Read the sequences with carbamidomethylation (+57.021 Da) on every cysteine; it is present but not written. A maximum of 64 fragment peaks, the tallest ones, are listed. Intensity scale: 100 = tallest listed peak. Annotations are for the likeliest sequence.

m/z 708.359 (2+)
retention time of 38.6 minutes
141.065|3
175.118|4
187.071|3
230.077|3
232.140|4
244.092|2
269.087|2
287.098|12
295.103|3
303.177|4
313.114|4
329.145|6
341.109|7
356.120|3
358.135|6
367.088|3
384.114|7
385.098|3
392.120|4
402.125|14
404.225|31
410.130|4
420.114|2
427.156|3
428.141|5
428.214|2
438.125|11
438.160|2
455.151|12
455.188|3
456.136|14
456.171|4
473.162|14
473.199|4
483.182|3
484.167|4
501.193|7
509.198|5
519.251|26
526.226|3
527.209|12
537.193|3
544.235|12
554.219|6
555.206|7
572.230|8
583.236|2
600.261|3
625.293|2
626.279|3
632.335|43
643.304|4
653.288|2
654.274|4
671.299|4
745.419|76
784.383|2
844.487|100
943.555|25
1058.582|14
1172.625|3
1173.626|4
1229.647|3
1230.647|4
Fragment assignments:
| m/z | ion |
|---|---|
| 175.118 | y1 +R |
| 232.140 | y2 +G |
| 303.177 | y3 +A |
| 404.225 | y4 +T |
| 519.251 | y5 +D |
| 632.335 | y6 +I |
| 745.419 | y7 +I |
| 844.487 | y8 +V |
| 943.555 | y9 +V |
| 1058.582 | y10 +D |
| 1172.625 | y11 +N |
| 1229.647 | y12 +G |
| 187.071 | b2 +AN(deam) |
| 244.092 | b3 +G |
| 358.135 | b4 +N |
| 473.162 | b5 +D |
| 572.230 | b6 +V |
| 671.299 | b7 +V |
| 784.383 | b8 +I |
| 341.109 | b4-NH3 |
| 455.151 | b5-H2O |
| 456.136 | b5-NH3 |
| 554.219 | b6-H2O |
| 555.206 | b6-NH3 |
| 653.288 | b7-H2O |
| 654.274 | b7-NH3 |
| 544.235 | a6 |
| 643.304 | a7 |
| 230.077 | internal-ND |
| 287.098 | internal-N(deam)GN |
| 329.145 | internal-NDV |
| 402.125 | internal-N(deam)GND |
| 428.214 | internal-NDVV |
| 1173.626 | y11 13C |
| 1230.647 | y12 13C |
Best candidate: AN(deam)GNDVVIIDTAGR
ID confidence: very high, 98%
Could also be: none in contention
PTMs: deamidation on N2; Chemical formula: C58H98N18O23; Monoisotopic mass: 1414.7052 Da; Explained intensity: 81%; Bond coverage: 12 of 13; Protein match: Signal recognition particle protein (ffh, A0A2M8TPJ8); Position in protein: 180-193; Taxon: Prevotella intermedia; Order not fixed by the main ion series: A1-N2

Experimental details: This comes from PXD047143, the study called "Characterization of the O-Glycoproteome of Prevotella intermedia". Derived from Prevotella intermedia ATCC 25611 = DSM 20706. Experimental condition: strain: ATCC 25611. Enzyme: trypsin. Measured on Orbitrap Fusion Lumos.